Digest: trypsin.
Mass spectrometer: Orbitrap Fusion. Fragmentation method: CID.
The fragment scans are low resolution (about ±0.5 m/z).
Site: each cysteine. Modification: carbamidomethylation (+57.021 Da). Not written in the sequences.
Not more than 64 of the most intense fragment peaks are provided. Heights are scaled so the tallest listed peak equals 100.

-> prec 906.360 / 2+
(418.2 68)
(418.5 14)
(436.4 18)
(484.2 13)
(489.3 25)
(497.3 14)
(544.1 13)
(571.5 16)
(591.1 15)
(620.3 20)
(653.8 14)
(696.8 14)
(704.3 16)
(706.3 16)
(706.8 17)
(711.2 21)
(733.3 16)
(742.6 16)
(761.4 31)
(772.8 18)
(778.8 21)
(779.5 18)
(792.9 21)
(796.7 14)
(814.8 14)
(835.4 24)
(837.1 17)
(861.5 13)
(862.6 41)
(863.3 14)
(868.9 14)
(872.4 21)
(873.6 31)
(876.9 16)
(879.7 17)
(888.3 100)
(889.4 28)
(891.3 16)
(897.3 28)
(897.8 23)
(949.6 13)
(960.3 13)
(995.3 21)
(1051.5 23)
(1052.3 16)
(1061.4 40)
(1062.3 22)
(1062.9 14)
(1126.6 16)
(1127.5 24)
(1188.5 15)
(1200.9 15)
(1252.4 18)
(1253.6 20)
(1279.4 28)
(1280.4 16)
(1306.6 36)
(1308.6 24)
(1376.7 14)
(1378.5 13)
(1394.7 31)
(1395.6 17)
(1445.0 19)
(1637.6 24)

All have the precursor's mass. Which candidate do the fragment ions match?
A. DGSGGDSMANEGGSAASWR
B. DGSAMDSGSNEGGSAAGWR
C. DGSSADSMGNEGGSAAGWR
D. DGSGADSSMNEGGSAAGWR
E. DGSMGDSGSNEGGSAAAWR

The answer is C.

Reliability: high
Marked peaks: 489.3 y4; 704.3 y7; 761.4 y8; 1061.4 y11; 1279.4 y13; 1394.7 y14; 620.3 b7; 1051.5 b11; 1252.4 b14; 1637.6 b18; 872.4 y9-H2O; 733.3 b8-H2O; 418.2 b5 or y3; 1376.7 y14-H2O or b16-H2O; 897.3 precursor-H2O(2+); 1052.3 b11 M+1; 1062.3 y11 M+1; 1280.4 y13 M+1; 1395.6 y14 M+1